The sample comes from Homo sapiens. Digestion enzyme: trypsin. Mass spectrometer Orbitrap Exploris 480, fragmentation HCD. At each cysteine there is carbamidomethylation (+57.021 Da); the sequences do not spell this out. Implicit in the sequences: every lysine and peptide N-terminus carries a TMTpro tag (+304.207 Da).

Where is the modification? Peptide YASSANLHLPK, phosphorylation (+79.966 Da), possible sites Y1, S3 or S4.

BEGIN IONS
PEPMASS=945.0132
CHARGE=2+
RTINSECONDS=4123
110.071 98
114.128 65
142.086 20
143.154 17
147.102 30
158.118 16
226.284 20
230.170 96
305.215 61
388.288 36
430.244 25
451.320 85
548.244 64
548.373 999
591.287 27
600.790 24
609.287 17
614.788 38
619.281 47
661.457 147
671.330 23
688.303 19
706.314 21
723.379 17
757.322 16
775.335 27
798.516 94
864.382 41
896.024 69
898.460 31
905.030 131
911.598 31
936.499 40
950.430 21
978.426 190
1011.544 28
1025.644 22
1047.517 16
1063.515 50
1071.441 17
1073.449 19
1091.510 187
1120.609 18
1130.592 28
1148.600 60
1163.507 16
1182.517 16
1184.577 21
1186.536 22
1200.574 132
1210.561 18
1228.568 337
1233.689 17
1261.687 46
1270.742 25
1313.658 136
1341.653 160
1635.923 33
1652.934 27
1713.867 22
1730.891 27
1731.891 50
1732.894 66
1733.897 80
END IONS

The modification must be on Y1, not on S3, to fit b1 at 548.244, b2 at 619.281 and y9 at 1270.742. The evidence from b1 at 548.244, b2 at 619.281 and y9 at 1270.742 fits Y1 and not S4. The modification sits at Y1, so the peptide is Y[Phospho]ASSANLHLPK.

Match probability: 0.99
Marked peaks: {"110.071": "H immonium", "305.215": "tag ion", "451.320": "y1", "548.244": "b1", "548.373": "y2", "591.287": "a2", "614.788": "b8²⁺", "619.281": "b2", "661.457": "y3", "671.330": "b9²⁺", "688.303": "b3-H2O", "706.314": "b3", "775.335": "b4-H2O", "798.516": "y4", "864.382": "b5", "896.024": "prec-H3PO4²⁺", "911.598": "y5", "936.499": "prec-NH3²⁺", "950.430": "a6", "978.426": "b6", "1025.644": "y6", "1063.515": "a7", "1091.510": "b7", "1200.574": "a8", "1210.561": "b8-H2O", "1228.568": "b8", "1270.742": "y9", "1313.658": "a9", "1341.653": "b9"}